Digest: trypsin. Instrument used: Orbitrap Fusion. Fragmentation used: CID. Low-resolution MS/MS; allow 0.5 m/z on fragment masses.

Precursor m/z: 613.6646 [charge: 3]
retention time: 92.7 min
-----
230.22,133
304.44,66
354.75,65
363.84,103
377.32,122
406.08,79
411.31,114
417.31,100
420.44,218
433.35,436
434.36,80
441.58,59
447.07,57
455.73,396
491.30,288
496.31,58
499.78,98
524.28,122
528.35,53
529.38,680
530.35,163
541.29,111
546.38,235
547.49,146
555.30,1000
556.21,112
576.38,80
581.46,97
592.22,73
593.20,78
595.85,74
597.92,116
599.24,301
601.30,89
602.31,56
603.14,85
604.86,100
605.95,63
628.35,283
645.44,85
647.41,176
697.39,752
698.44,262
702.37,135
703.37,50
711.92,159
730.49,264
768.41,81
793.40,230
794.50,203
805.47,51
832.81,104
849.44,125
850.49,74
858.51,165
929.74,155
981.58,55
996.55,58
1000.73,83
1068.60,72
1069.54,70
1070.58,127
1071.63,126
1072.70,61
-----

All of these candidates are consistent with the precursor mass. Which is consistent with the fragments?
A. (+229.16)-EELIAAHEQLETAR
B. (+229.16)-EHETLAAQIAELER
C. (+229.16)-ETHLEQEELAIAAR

B fits best. Matches among the b and y ions: 2 for A, 18 for B and 3 for C.

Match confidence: 0.99
Assignments: 363.84 (b4^2), 417.31 (y3), 420.44 (b5^2), 455.73 (b6^2), 491.30 (b7^2), 496.31 (b2), 528.35 (y4-H2O), 529.38 (y4-NH3), 530.35 (y4-NH3 M+1), 546.38 (y4), 555.30 (b8^2), 603.14 (b9-H2O^2), 647.41 (b10^2), 711.92 (b11^2), 730.49 (y6), 768.41 (b12^2), 858.51 (y7), 929.74 (y8), 981.58 (b7), 1000.73 (y9)